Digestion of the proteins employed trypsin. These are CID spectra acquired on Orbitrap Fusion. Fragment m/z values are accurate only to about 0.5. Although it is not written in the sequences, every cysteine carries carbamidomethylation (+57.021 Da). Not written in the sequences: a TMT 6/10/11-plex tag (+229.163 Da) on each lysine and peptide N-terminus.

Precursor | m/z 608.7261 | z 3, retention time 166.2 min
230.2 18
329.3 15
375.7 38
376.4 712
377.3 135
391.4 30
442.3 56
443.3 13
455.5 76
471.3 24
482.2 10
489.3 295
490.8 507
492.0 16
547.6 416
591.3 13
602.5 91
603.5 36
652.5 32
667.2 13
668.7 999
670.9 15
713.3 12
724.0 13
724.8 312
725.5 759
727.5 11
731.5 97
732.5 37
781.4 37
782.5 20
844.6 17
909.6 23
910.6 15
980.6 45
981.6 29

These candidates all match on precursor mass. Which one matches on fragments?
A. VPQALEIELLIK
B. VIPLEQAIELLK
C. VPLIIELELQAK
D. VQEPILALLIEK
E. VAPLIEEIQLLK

VIPLEQAIELLK, listed as B.

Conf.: 0.99
Matched peaks: 329.3 b1; 376.4 y1; 377.3 y1+i; 391.4 b5²⁺; 442.3 b2; 443.3 b2+i; 455.5 b6²⁺; 471.3 y2-H2O; 489.3 y2; 490.8 b7²⁺; 547.6 b8²⁺; 602.5 y3; 603.5 y3+i; 652.5 b4; 668.7 b10²⁺; 724.8 b11²⁺; 731.5 y4; 732.5 y4+i; 781.4 b5; 782.5 b5+i; 844.6 y5; 909.6 b6; 910.6 b6+i; 980.6 b7; 981.6 b7+i